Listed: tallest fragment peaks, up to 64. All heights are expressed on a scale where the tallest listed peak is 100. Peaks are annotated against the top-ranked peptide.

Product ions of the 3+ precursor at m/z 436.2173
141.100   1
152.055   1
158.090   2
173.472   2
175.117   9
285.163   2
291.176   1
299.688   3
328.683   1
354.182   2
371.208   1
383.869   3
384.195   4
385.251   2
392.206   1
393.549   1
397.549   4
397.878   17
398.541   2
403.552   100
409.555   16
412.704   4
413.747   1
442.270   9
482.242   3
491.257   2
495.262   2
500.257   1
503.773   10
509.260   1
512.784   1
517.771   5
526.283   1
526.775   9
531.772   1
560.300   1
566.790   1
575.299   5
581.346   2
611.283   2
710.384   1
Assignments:
y1+ +R	175.12
y3+ +PL	385.25
y4+ +G	442.27
y5++ +R	299.69
b3+ +RAG	285.16
y1-NH3+	158.09
y5-NH3+	581.35
y5-NH3++	291.18
y6-NH3+	710.38
y9-H3PO4++	491.26
y10-H3PO4++	526.78
b4-H3PO4+	354.18
b5-H3PO4+	482.24
b6-H3PO4+	611.28
b7-H3PO4++	384.20
b8-H3PO4++	412.70
b10-H3PO4++	517.77
parent-H3PO4+++	403.55
Rank 1: RAGS[Phospho]QERGPLR - almost certain
Modified residues: phosphorylation on S4
Molecular formula: C49H88N21O19P
Precursor error: -0.2 ppm
Intensity explained: 68%
Protein match: YLP motif-containing protein 1 (YLPM1, P49750)
Residues: 1116-1126
Residues the ladder does not order: R1-G3, S4-E6, P9-L10

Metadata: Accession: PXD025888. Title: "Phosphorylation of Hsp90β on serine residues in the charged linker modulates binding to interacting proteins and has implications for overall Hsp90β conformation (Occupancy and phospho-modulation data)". Origin (species): Homo sapiens. Acquisition was done on Orbitrap Fusion.